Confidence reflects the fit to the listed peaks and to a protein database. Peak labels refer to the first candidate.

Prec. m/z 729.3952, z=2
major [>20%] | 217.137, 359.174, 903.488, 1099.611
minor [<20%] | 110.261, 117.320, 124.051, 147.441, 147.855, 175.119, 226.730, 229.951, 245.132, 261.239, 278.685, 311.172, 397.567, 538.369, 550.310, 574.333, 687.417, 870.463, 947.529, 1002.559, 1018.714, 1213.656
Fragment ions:
y1	175.119
y5	574.333
y6	687.417
y8	903.488
y9	1002.559
y10	1099.611
y10(2+)	550.310
y11	1213.656
b2	245.132
b3	359.174
a2	217.137
internal NPV	311.172
Plausible peptides:
  MLNPVSQ[Deamidated]LSQAIR - 99%
Elemental formula: C62H108N18O20S
Calculated monoisotopic mass: 1456.7708 Da
Precursor mass error: +3.5 ppm
Explained intensity: 76%
Cleavages seen: 7 of 12
Taxon: Homo sapiens
Stretches of unproven order: M1-L2, S6-Q7, S9-I12

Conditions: The specimen is from Homo sapiens. Fragmentation method: HCD.